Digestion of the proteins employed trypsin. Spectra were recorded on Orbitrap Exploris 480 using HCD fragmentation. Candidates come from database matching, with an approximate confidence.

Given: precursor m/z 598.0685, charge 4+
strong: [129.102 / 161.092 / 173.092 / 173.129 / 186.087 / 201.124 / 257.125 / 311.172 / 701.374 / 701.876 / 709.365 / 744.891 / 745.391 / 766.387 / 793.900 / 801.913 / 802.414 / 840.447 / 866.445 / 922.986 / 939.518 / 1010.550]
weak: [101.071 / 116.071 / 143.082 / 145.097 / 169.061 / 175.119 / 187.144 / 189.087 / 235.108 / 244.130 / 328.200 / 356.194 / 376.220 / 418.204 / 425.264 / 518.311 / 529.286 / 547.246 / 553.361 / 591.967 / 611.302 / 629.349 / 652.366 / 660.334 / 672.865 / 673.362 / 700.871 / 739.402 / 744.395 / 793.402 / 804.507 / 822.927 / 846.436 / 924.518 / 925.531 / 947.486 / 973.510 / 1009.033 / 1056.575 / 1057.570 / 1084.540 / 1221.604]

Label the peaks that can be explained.
y1 at 175.119, y4 at 418.204, y5 at 547.246, y6 at 660.334, y8 at 846.436, y9 at 947.486, y10 at 1084.540, y11 at 1221.604, y11 2+ at 611.302, y13 2+ at 709.365, y14 2+ at 766.387, y15 2+ at 822.927, y16 2+ at 866.445, y17 2+ at 922.986, y18 2+ at 973.510, y19 2+ at 1009.033, b2 at 201.124, a2 at 173.129, internal TAA at 244.130, internal NPV at 311.172

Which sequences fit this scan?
{"SLTAATLSINPVHHTSVIEEGGR": 0.99}

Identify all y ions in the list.
y1, y4, y5, y6, y8, y9, y10, y11, y13, y14, y15, y16, y17, y18 and y19.

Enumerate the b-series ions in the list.
b2.

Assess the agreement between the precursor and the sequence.
The error is +2.2 ppm relative to the theoretical m/z of 598.0672.

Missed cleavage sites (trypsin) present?
No missed cleavages.